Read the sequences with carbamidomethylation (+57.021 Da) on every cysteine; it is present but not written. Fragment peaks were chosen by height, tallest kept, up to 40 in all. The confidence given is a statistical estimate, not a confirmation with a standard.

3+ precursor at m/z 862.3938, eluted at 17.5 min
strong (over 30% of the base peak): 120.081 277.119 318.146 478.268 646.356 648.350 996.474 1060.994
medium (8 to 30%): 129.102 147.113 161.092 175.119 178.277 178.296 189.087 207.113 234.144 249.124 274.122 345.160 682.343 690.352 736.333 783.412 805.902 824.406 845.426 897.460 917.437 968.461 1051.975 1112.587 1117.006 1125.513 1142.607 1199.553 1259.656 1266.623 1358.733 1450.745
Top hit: TSFEEGTGECEVFSKNHPAPFSK
Assignment confidence: 0.99
Precursor mass error: +2.1 ppm
Share of listed intensity explained: 64%
Bond coverage: 15 of 22
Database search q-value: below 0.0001
Protein's organism: Mus musculus
Order not shown by the fragments: T1-S2, G6-T7, G8-E9, C10-E11, S14-K15, P18-A19, P20-F21
Identified fragments:
120.081 immonium F
129.102 y1-H2O
147.113 y1
161.092 a2
189.087 b2
234.144 y2
249.124 internal FE-CO
277.119 internal FE
318.146 b3-H2O
478.268 y4
646.356 y6
783.412 y7
824.406 y14^2
897.460 y8
917.437 y16^2
996.474 y18^2
1051.975 y19-H2O^2
1060.994 y19^2
1112.587 y10
1117.006 y20-NH3^2
1125.513 y20^2
1259.656 y11
1358.733 y12

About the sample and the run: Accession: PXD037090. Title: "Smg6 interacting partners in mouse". Sample species: Mus musculus. The study asks how the NMD endonuclease SMG6 acts in male germ cells and whether it links to the chromatoid body and the piRNA pathway. Testis lysates from adult mice were immunoprecipitated with anti-SMG6, anti-SMG7 or rabbit IgG control, and the bound proteins were identified by mass spectrometry. Experimental condition: material: chromatoid body from testis; genotype: control (Smg6 floxed, Ngn3-Cre negative); extract: DDX4 immunoprecipitation (chromatoid body isolation). Proteolysis: trypsin. Tandem mass spectra were obtained on LTQ Orbitrap Elite by means of HCD fragmentation.